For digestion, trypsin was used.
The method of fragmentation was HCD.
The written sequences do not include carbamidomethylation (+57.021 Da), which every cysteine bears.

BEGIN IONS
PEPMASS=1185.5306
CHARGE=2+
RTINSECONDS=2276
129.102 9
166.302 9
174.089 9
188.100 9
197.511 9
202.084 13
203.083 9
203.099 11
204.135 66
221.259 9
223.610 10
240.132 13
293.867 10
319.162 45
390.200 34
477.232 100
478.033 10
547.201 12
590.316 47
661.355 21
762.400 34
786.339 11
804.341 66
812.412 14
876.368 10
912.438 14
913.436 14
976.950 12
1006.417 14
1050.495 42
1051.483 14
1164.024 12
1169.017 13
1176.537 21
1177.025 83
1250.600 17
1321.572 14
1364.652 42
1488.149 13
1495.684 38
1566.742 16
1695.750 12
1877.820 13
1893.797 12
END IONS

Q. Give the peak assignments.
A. y2 +GK = 204.14, y3 +D = 319.16, y4 +A = 390.20, y5 +S = 477.23, y6 +L = 590.32, y7 +A = 661.36, y8 +T = 762.40, y10 +CQ = 1050.50, y12 +SI = 1250.60, y13 +N = 1364.65, y14 +M = 1495.68, y15 +A = 1566.74, y16 +E = 1695.75, y17(2+) +K = 912.44, y18(2+) +E = 976.95, b2 +NS = 202.08, b5 +SEE = 547.20, b7 +KE = 804.34, b9 +AM = 1006.42, y1-H2O = 129.10, b7-H2O = 786.34, a2 = 174.09, parent-H2O(2+) = 1176.54, parent-NH3(2+) = 1177.03

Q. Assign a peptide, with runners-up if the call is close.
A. NSSEEKEAMNSICQTALSADGK [0.99]

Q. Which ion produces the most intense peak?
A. The signal at m/z 477.232 corresponds to y5, namely the last 5 residues (SADGK), charge 1+.

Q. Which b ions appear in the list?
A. b2, b5, b7 and b9.

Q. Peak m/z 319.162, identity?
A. The annotation at m/z 319.162 is y3, which stands for the last 3 residues (DGK), charge 1+.

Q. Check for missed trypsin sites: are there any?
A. 1, namely after K6.